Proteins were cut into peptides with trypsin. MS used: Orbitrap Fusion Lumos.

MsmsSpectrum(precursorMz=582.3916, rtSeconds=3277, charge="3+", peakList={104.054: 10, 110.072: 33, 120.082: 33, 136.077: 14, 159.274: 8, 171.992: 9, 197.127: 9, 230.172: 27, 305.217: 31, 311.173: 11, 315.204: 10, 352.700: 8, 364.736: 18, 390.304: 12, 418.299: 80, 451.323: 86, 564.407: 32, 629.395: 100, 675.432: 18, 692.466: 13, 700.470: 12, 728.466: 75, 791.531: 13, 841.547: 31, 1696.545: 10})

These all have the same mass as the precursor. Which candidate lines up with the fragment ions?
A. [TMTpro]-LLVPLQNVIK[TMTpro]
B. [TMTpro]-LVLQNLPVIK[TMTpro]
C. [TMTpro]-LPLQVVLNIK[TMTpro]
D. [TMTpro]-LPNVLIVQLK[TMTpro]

Answer: D

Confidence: 0.99
What each peak is: 629.395 = b3, 451.323 = y1, 418.299 = b1, 728.466 = b4, 564.407 = y2, 305.217 = cleaved tag, 841.547 = b5, 675.432 = y3-NH3, 692.466 = y3, 791.531 = y4, 700.470 = a4, 390.304 = a1, 311.173 = int. PNV